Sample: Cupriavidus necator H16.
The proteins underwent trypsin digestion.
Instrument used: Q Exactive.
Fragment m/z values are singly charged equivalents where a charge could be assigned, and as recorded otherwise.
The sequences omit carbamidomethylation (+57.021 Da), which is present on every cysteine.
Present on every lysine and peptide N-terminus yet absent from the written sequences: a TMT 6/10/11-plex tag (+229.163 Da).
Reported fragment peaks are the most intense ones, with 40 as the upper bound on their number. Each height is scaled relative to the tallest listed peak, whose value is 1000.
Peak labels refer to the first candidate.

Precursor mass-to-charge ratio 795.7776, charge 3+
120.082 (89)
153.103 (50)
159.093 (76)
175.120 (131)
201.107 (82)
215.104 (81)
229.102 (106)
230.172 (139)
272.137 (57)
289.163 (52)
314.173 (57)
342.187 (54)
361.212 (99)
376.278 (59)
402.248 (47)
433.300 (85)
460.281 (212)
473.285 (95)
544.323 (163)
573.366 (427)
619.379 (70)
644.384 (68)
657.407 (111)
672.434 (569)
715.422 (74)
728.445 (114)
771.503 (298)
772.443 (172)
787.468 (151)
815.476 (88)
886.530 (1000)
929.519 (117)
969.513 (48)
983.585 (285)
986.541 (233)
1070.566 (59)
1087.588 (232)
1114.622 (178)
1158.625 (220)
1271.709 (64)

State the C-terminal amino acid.
It is arginine (R).

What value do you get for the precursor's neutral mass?
With 1.00728 as the proton mass, (m/z − 1.00728) × 3 = 2384.311 Da.

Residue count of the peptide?
Length: 21 residues.

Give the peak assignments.
175.120 y1, 289.163 y2, 402.248 y3, 473.285 y4, 544.323 y5, 657.407 y6, 728.445 y7, 815.476 y8, 929.519 y9, 986.541 y10, 1087.588 y11, 1158.625 y12, 1271.709 y13, 361.212 b1, 460.281 b2, 573.366 b3, 672.434 b4, 771.503 b5, 886.530 b6, 983.585 b7, 1114.622 b8, 272.137 y2-NH3, 969.513 y10-NH3, 1070.566 y11-NH3, 201.107 internal PM-CO, 215.104 internal VD, 229.102 internal PM, 314.173 internal VVD, 342.187 internal PML, 230.172 whole tag

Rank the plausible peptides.
#1 MVIVVDPMLATGNSAIAALNR (99%)

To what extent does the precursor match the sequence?
m/z calculated: 795.7780. Resulting error: -0.5 ppm.

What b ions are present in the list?
b1, b2, b3, b4, b5, b6, b7 and b8.

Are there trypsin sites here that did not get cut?
No, none.

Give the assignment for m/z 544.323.
m/z 544.323 is due to y5, that is, the last 5 residues (AALNR), charge 1+.